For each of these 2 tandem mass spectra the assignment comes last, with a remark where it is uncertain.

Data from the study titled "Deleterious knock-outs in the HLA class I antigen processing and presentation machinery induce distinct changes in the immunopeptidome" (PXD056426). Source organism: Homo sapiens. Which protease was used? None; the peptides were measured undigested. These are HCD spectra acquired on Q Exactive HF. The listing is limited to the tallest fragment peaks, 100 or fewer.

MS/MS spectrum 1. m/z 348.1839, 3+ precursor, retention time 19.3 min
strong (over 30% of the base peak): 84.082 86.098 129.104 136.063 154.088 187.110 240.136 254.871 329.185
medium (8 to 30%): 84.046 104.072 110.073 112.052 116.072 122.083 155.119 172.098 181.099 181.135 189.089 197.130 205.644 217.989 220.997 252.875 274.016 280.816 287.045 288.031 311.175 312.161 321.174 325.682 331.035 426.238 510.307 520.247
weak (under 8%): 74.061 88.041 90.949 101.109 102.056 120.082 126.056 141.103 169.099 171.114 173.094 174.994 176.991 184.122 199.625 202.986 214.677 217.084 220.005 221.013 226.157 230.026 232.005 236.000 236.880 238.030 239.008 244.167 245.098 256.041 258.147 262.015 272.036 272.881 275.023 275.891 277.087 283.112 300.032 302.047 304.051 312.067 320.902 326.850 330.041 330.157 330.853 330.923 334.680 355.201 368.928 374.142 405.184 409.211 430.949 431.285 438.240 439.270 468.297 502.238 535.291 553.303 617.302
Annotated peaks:
ion	m/z
y1 +P	116.07
y2 +K	244.17
y3(2+) +E	187.11
y4 +M(+15.99)	520.25
y5 +P	617.30
b2 +KE	258.15
b3 +A	329.19
b4 +P	426.24
y2-H2O	226.16
y3-H2O	355.20
y4-H2O	502.24
y5-CH4SO	553.30
b2-H2O	240.14
b3-H2O	311.18
b3-NH3	312.16
b4-NH3	409.21
a1	101.11
parent-CH4SO(3+)	326.85
internal PM(+15.99)E	374.14
internal M(+15.99)EK	405.18
immonium E-H2O	84.05
immonium K-NH3	84.08
immonium E	102.06
Top candidate: KEAPPM(+15.99)EKP
Estimated confidence: firm, 99%
Formula: C45H75N11O15S
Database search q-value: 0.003
Order taken from the database: K1-E2

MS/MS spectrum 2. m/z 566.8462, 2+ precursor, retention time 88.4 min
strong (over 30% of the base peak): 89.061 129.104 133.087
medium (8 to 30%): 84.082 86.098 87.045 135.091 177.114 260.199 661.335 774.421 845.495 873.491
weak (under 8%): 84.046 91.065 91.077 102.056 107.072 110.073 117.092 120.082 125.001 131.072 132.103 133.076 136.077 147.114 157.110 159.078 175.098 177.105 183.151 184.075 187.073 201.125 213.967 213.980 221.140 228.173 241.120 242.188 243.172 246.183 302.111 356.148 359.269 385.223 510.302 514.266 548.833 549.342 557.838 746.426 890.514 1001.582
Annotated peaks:
ion	m/z
y1 +I	132.10
y2 +K	260.20
y3 +V	359.27
y8(2+)	510.30
b3 +LRD	385.22
b4 +E	514.27
b5 +F	661.34
b6 +L	774.42
b7 +V	873.49
b8 +K	1001.58
y2-H2O	242.19
y2-NH3	243.17
a6	746.43
a7	845.50
parent-H2O(2+)	557.84
immonium E-H2O	84.05
immonium K-NH3	84.08
immonium L/I	86.10
immonium E	102.06
immonium F	120.08
Top candidate: LRDEFLVKI
Estimated confidence: fair, 70%
Next best: RIDEFIVKL [speculative, 20%]
The evidence is split between these peptides.